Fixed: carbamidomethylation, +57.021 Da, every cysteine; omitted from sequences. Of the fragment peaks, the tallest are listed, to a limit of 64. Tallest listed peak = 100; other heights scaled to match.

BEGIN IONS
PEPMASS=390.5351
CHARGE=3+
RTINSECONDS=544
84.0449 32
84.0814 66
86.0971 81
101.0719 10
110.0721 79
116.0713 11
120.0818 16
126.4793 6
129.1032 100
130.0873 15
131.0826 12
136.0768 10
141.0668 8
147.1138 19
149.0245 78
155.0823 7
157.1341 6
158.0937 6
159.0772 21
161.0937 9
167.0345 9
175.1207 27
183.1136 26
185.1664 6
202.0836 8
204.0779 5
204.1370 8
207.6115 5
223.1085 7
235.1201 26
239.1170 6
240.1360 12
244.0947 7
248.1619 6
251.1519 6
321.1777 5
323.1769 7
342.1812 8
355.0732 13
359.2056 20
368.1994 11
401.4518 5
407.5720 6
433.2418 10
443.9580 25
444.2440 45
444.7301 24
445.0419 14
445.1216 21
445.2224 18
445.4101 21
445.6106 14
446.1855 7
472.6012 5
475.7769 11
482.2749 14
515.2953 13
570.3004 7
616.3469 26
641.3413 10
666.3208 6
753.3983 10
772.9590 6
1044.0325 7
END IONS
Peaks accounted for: 147.1138 = y1+ +K, 204.1370 = y2+ +G, 433.2418 = y5+ +GAT, 570.3004 = y6+ +H, 641.3413 = y7+ +A, 321.1777 = y7++, 159.0772 = b2+ +TG, 129.1032 = y1-H2O+, 130.0873 = y1-NH3+, 141.0668 = b2-H2O+, 131.0826 = a2+, 244.0947 = int. GAD, 84.0814 = imm K-NH3, 86.0971 = imm L/I, 110.0721 = imm H
Peptide call: TGADAIAHGATGK
Assignment confidence: 99%
PTMs: none | Elemental formula: C48H80N16O18 | Error: -0.2 ppm | Matched intensity: 39% | Cleavages seen: 6 of 12 | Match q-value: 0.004 | Precursor neutral mass: 1168.583 Da | Order taken from the database: T1-G2, A3-I6, G9-T11

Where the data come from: Peptides were generated by digestion with trypsin. The spectra come from Q Exactive, and fragmentation was by HCD.